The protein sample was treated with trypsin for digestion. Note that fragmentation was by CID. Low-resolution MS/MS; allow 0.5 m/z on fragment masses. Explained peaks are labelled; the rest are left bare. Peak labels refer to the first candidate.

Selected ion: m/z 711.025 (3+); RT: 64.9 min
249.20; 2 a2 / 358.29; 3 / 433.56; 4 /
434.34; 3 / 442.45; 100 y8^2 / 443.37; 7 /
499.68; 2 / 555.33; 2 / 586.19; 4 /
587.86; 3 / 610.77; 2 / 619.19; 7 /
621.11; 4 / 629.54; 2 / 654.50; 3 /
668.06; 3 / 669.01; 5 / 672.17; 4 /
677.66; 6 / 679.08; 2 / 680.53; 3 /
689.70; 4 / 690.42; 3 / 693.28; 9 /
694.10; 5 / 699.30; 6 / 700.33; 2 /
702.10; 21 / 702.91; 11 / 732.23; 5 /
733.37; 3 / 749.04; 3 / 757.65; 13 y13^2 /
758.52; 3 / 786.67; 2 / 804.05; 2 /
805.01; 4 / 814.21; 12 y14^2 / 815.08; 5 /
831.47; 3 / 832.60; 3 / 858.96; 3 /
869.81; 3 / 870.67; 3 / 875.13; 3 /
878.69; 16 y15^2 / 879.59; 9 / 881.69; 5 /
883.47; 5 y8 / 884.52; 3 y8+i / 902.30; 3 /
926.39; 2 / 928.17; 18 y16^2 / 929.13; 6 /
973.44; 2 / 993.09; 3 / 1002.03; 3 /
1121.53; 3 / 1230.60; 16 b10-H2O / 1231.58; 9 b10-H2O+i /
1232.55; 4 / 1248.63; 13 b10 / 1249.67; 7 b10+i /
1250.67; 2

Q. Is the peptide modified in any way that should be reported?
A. Yes. To be listed: carbamidomethylation on C6.

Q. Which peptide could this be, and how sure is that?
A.
1. EFVELC(+57.02)LNKDPNNRPSAK [very strong]

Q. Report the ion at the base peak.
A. The peak at m/z 442.45 belongs to y8^2, i.e. the last 8 residues (PNNRPSAK), charge 2+.

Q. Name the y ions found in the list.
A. y8, y13, y14, y15 and y16.

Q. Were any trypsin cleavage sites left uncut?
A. The count is 1, after K9.

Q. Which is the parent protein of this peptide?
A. non-specific serine/threonine protein kinase (A0A8W8IPC4), residues 241 to 258 (not unique: other genes encoding it, 2).